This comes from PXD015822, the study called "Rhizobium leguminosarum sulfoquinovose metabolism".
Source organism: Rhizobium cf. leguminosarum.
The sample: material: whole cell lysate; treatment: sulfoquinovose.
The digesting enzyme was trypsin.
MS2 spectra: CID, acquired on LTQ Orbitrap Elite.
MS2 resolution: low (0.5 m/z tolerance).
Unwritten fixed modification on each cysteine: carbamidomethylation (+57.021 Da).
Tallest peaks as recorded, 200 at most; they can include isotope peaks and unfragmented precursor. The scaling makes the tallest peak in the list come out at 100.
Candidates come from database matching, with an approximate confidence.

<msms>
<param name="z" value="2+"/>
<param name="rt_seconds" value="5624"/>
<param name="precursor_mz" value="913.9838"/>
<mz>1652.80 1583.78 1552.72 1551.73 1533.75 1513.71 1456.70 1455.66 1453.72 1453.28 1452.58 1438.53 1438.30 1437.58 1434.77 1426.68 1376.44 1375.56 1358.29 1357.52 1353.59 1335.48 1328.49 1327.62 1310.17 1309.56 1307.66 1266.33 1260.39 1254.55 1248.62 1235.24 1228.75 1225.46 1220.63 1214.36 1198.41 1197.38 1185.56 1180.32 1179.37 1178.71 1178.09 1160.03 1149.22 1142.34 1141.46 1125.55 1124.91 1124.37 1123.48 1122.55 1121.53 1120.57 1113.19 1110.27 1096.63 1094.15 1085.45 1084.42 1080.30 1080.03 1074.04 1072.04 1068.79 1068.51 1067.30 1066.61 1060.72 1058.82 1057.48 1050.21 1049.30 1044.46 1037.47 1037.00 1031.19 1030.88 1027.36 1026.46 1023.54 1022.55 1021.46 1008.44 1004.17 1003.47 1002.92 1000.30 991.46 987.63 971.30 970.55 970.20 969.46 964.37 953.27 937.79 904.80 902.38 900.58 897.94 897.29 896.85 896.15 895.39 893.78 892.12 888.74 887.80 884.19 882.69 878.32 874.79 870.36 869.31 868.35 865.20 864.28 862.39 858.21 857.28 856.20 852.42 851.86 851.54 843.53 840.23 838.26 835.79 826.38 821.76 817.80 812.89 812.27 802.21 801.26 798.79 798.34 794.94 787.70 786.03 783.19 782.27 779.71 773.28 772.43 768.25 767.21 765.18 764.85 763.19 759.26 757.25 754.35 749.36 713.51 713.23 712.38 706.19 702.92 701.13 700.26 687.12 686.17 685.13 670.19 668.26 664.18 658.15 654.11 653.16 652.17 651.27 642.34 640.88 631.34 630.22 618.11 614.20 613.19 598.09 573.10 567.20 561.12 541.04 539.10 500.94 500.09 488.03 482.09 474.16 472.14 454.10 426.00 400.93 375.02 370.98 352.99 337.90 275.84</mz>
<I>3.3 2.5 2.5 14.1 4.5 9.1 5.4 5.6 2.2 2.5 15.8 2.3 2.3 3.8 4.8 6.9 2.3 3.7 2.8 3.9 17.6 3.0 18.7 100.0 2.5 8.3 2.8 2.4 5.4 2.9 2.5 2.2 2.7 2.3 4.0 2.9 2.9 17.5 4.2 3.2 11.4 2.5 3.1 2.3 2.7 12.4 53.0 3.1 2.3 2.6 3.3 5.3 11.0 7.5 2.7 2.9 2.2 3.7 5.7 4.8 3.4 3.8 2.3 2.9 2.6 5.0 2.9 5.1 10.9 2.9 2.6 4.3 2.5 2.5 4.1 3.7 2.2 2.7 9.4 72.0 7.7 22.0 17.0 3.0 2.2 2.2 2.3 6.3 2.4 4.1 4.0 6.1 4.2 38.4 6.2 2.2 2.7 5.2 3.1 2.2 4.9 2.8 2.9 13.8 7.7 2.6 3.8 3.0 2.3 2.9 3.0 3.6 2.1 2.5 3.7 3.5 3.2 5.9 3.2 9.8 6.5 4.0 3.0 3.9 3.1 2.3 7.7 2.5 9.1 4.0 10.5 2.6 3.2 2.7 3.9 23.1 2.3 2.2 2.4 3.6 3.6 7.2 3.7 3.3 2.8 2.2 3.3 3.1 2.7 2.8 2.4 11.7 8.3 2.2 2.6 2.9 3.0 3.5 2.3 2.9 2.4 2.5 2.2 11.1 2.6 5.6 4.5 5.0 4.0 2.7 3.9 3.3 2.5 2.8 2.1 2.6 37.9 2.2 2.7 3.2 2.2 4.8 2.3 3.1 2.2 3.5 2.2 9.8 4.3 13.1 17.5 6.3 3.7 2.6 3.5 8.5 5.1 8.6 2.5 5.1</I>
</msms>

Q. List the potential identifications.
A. ALESVWDGPLEGVVVTR
Probability: 99%

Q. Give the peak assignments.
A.
375.02 → y3
474.16 → y4
630.22 → y6
759.26 → y7
969.46 → y9
1026.46 → y10
1141.46 → y11
1327.62 → y12
1426.68 → y13
1513.71 → y14
757.25 → y14^2
821.76 → y15^2
500.09 → b5
686.17 → b6
801.26 → b7
858.21 → b8
1197.38 → b11
1254.55 → b12
1353.59 → b13
1452.58 → b14
1551.73 → b15
1652.80 → b16
613.19 → y6-17
1008.44 → y10-18
1309.56 → y12-18
482.09 → b5-18
668.26 → b6-18
783.19 → b7-18
840.23 → b8-18
1179.37 → b11-18
1335.48 → b13-18
472.14 → a5
773.28 → a7
500.94 → b5 M+1
631.34 → y6 M+1
687.12 → b6 M+1
802.21 → b7 M+1
1027.36 → y10 M+1
1142.34 → y11 M+1
1180.32 → b11-18 M+1
1198.41 → b11 M+1
1328.49 → y12 M+1
1552.72 → b15 M+1